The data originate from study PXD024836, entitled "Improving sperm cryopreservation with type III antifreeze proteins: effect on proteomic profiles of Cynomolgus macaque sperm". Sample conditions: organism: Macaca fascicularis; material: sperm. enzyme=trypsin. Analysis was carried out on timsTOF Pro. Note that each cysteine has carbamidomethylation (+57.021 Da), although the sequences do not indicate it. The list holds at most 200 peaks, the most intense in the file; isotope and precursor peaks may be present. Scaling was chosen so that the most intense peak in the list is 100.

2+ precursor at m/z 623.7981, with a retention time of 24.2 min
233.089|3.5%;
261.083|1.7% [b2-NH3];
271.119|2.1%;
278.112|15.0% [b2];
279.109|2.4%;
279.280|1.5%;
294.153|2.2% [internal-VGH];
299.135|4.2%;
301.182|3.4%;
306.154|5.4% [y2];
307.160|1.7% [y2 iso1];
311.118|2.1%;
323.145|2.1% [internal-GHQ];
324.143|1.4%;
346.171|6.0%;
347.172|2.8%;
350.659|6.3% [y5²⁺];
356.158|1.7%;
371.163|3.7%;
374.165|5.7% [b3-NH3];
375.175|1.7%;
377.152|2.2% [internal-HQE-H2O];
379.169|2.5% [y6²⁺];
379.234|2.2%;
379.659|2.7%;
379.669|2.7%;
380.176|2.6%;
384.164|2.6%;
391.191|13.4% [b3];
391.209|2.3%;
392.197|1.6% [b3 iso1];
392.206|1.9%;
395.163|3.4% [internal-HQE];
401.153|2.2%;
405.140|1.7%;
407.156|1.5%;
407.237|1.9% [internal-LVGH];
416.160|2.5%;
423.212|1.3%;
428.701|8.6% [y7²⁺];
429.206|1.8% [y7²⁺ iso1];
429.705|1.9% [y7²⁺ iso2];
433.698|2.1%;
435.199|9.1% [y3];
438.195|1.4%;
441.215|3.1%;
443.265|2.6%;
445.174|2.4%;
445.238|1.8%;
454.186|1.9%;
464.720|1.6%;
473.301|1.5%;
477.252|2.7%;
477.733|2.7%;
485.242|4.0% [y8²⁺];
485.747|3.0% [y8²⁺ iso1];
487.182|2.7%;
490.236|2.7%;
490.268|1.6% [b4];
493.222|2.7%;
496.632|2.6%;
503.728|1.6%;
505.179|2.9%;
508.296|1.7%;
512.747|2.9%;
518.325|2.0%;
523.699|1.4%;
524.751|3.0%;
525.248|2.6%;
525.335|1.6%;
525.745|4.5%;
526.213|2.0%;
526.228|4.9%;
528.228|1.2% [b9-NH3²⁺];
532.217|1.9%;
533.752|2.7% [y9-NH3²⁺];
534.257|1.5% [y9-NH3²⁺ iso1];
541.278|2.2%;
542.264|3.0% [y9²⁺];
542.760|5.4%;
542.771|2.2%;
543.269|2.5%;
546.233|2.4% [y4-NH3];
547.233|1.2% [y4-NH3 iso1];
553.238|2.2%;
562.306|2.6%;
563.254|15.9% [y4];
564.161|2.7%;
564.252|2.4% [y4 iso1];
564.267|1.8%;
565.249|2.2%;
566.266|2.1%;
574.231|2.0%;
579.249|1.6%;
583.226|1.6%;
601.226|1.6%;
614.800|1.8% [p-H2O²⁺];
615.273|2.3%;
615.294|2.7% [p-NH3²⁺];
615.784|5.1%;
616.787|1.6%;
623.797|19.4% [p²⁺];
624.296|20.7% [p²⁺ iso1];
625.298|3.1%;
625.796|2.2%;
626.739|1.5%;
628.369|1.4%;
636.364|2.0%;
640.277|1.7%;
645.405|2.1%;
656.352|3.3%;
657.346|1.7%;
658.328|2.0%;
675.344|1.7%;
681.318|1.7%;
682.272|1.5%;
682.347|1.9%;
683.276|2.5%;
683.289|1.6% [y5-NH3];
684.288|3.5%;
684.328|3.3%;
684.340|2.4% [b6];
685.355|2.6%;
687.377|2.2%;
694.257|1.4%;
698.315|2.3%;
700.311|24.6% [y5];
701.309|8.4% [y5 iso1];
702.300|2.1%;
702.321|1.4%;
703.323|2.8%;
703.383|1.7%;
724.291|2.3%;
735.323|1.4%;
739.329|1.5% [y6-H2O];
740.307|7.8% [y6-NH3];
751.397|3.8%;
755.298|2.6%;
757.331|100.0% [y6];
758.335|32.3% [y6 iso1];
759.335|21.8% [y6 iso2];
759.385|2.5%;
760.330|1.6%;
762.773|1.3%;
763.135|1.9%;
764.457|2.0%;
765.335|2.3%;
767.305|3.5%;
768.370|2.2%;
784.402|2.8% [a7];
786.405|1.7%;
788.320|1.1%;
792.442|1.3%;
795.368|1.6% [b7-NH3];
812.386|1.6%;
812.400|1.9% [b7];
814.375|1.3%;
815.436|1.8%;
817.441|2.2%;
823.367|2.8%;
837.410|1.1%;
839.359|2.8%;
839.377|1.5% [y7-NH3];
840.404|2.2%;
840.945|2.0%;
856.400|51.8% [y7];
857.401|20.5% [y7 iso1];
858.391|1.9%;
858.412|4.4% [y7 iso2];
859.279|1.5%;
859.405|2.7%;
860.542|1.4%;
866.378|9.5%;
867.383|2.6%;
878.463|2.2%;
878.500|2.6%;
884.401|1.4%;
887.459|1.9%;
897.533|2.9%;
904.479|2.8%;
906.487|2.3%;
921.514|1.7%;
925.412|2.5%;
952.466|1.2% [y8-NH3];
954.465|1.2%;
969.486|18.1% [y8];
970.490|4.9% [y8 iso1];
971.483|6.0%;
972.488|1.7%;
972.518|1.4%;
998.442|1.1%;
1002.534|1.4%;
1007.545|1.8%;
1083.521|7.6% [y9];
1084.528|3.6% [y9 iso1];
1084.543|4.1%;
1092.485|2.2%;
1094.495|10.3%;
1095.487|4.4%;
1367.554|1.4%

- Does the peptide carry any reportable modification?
  The answer is no.

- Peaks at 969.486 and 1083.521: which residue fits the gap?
  That is a gap of 114.035, so it matches asparagine (N) (residue mass 114.043).

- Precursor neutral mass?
  Evaluating 2 × (m/z − 1.00728) gives 1245.582 Da.

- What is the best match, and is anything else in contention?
  YNLVGHQEMR - 0.99

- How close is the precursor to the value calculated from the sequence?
  The calculated m/z is 623.8035, so the error is -8.7 ppm.